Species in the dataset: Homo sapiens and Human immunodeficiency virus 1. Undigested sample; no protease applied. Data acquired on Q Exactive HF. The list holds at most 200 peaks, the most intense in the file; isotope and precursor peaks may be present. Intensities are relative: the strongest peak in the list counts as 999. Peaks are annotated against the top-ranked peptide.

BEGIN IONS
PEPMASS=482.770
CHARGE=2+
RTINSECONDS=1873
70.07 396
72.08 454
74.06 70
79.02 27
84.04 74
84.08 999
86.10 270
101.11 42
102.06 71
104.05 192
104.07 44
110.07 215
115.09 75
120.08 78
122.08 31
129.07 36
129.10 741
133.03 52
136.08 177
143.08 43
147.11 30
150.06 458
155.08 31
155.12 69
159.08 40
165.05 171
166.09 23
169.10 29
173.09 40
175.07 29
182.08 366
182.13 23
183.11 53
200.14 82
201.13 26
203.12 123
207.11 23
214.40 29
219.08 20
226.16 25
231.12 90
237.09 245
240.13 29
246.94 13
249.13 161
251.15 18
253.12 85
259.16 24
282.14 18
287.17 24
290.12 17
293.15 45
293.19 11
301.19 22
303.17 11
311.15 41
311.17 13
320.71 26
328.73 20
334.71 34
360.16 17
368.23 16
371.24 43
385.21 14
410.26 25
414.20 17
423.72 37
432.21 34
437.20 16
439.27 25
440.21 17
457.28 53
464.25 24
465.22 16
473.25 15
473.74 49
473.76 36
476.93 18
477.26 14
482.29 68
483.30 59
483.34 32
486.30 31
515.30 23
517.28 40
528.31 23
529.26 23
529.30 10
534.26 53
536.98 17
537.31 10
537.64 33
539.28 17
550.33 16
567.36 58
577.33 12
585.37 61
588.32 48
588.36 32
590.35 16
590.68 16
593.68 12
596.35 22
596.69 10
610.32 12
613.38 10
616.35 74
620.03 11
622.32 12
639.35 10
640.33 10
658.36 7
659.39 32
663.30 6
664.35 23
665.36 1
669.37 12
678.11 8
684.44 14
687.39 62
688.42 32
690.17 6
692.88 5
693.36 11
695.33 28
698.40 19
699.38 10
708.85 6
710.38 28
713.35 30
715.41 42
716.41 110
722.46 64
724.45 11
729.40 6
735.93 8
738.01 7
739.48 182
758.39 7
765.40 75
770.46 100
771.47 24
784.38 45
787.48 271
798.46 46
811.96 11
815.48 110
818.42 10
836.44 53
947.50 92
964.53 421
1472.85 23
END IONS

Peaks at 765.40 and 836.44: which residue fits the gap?
Difference 71.04, in line with alanine (A) (residue mass 71.04).

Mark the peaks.
150.06,y1 +M
249.13,y2 +V
664.35,y6
765.40,y7 +T
836.44,y8 +A
200.14,b2 +KA
301.19,b3 +T
486.30,b5 +GK
585.37,b6 +V
293.19,b6^2
716.41,b7 +M
815.48,b8 +V
231.12,y2-H2O
818.42,y8-H2O
182.13,b2-H2O
183.11,b2-NH3
567.36,b6-H2O
698.40,b7-H2O
699.38,b7-NH3
798.46,b8-NH3
101.11,a1
688.42,a7
787.48,a8
473.76,precursor-H2O^2
964.53,precursor
287.17,internal TGK
72.08,imm V
74.06,imm T
84.08,imm K-NH3
104.05,imm M
665.36,y6 iso1

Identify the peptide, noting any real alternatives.
#1 KATGKVMVM (confidence 0.99)
Probably mixed in: SSKEPPSAY (2+), giving b2 175.07, y1 182.08, y2 253.12, b3 303.17, b4 432.21, y4 437.20, b5 529.26, y5 534.26, y6 663.30, b7 713.35, b8 784.38